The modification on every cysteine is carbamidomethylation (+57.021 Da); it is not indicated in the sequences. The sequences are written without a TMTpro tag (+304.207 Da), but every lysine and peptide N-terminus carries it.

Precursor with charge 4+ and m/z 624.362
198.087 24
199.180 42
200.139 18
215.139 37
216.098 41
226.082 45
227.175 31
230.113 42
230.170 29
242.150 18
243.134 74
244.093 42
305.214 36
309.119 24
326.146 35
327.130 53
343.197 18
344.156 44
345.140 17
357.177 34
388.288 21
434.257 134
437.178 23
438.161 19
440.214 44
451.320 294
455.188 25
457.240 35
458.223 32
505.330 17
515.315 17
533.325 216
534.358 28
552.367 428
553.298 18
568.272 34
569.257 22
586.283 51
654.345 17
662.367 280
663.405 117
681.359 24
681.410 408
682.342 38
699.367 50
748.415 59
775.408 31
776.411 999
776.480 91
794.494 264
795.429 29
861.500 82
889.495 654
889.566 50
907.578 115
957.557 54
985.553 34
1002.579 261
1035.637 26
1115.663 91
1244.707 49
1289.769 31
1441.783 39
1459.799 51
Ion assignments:
451.320 y1
552.367 y2
681.410 y3
794.494 y4
907.578 y5
1035.637 y6
434.257 b1
533.325 b2
662.367 b3
776.411 b4
889.495 b5
1002.579 b6
1115.663 b7
1244.707 b8
1459.799 b10
534.358 y2-H2O
663.405 y3-H2O
776.480 y4-H2O
889.566 y5-H2O
515.315 b2-H2O
985.553 b6-NH3
1441.783 b10-H2O
505.330 a2
748.415 a4
861.500 a5
198.087 internal NT-H2O
199.180 internal LI-CO
215.139 internal LE-CO
216.098 internal NT
226.082 internal EN-H2O
227.175 internal LI
230.113 internal TQ
242.150 internal QL
243.134 internal LE
244.093 internal EN
326.146 internal NTQ-H2O
327.130 internal ENT-H2O
343.197 internal TQL
344.156 internal NTQ
345.140 internal ENT
357.177 internal ENL
457.240 internal NTQL
458.223 internal LENT
305.214 tag ion
Peptide call: EVENLILENTQLLETK (confidence 0.99)
Chemical formula: C98[13C]14H190N22[15N]4O36 | Intensity explained: 90% | Backbone bonds with an ion: 14 of 15 | Organism: Rattus norvegicus | Residues whose order the peaks leave open: N9-T10

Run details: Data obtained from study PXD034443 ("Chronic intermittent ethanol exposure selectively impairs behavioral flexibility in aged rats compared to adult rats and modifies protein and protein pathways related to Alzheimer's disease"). The sample was prepared from Rattus norvegicus. Sample details: material: hippocampus; time: young adult (8 weeks old at start); tmt mix: ethanol gavage and water gavage rats; fraction: 22. For digestion, trypsin was used. The mass spectrometer was Q Exactive HF.